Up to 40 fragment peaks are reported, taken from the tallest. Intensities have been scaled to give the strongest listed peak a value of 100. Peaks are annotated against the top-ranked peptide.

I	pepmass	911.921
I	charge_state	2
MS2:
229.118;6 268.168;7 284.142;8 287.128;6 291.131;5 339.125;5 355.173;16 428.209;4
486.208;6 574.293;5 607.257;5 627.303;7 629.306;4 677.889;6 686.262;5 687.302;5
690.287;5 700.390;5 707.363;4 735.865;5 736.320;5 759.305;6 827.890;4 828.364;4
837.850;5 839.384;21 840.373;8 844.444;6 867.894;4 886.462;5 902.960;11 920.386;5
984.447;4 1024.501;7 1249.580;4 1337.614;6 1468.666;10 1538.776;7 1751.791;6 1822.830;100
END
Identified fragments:
355.173  b3
486.208  b4
627.303  y4
827.890  y13^2
839.384  y6
867.894  y14-NH3^2
984.447  b9
1249.580  y10-NH3
1337.614  y11
1468.666  y12
1751.791  y14
1822.830  precursor
Assignment: APWMAENLAPDHWER (prob. 90%)
Modifications: none
Monoisotopic mass: 1821.8257 Da
Protein match: Major histocompatibility complex class I-related protein 1 (Mr1, Q8HWB0)
Protein positions: 65-79
Protein's organism: Mus musculus
Measured neutral mass: 1821.827 Da
Stretches of unproven order: A5-A9, P10-D11, H12-R15

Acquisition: The analysed material came from Mus musculus. Experimental condition: material: sperm from caudal epididymis; time: 8 weeks old; multiplexed genotypes: Tmem232 knockout and wild type. Proteolysis: trypsin. Instrument of acquisition: timsTOF Pro. Fragment m/z values are singly charged equivalents where a charge could be assigned, and as recorded otherwise.